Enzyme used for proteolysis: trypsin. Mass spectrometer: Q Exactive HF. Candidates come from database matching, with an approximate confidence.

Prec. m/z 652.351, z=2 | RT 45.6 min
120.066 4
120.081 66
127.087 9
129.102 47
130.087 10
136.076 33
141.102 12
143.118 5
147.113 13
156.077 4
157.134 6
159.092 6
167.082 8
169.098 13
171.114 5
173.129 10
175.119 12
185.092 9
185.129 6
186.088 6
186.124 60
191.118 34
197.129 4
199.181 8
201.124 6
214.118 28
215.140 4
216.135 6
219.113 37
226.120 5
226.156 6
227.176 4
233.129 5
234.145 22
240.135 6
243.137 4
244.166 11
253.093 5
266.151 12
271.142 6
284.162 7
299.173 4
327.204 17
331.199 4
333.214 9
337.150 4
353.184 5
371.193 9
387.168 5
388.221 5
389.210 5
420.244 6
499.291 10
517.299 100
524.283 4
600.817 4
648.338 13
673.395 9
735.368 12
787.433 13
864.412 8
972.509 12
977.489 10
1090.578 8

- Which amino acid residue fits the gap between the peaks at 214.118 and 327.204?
  It works out to 113.086, which fits leucine or isoleucine (L/I) (residue mass 113.084).

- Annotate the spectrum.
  {"147.113": "y1+ +K", "244.166": "y2+ +P", "331.199": "y3+ +S", "388.221": "y4+ +G", "648.338": "y6+ +PY", "735.368": "y7+ +S", "864.412": "y8+ +E", "977.489": "y9+ +I", "1090.578": "y10+ +L", "214.118": "b2+ +NV", "327.204": "b3+ +L", "129.102": "y1-H2O+", "130.087": "y1-NH3+", "226.156": "y2-H2O+", "371.193": "y4-NH3+", "186.124": "a2+", "136.076": "immonium Y"}

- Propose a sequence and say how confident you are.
  NVLIESPYGSPK (near certain, 99%)

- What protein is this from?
  Chaperonin (An12g04940, A0A3F3REQ1, Aspergillus niger), residues 69 to 80 (other genes whose proteins hold it: 5).

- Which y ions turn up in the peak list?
  y1, y2, y3, y4, y6, y7, y8, y9 and y10.

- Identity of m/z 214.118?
  m/z 214.118 = b2+; the first 2 residues (NV), charge 1+.